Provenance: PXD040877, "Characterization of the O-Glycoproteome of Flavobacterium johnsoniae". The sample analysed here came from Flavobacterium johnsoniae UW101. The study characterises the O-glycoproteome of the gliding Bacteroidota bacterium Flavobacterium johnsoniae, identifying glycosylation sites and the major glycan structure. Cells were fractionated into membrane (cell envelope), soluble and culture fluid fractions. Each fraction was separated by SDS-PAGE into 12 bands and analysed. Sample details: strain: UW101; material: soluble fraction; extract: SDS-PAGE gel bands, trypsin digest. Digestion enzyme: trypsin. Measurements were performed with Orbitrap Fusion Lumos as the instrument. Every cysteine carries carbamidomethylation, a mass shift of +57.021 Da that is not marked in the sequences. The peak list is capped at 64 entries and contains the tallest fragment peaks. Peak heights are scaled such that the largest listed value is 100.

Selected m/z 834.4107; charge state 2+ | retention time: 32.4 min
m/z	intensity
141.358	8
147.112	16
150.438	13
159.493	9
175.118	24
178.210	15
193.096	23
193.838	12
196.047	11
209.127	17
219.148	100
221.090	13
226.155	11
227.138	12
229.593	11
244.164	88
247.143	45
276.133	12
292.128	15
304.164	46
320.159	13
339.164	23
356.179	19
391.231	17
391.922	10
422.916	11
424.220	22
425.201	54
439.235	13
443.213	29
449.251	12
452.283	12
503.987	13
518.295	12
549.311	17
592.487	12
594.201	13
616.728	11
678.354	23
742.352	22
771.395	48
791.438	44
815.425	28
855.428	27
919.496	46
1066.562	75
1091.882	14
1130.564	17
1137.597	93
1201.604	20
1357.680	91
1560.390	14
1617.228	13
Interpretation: FVGYAFQIEM(+15.99)KYR - very high, 99%
Formula: C79H114N18O20S
Theoretical neutral mass: 1666.8177 Da
Mass error: -6.5 ppm
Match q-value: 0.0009
From protein: Candidate GDP-Man: lipid-phosphate beta-mannosyltransferase Glycosyltransferase family 2 (Fjoh_0554, A5FMI5)
Location: 180-192
Species: Flavobacterium johnsoniae
Precursor neutral mass: 1666.807 Da
Peak identities: y1 +R = 175.12, y5 = 742.35, y6 +I = 855.43, y8 +FQ = 1130.56, y9 +A = 1201.60, b2 +FV = 247.14, b3 +G = 304.16, y3-NH3 = 449.25, y4-CH4SO = 549.31, y5-CH4SO = 678.35, y6-CH4SO = 791.44, y7-CH4SO = 919.50, y8-CH4SO = 1066.56, y9-CH4SO = 1137.60, y11-CH4SO = 1357.68, a2 = 219.15, internal-GYA = 292.13, internal-VGY = 320.16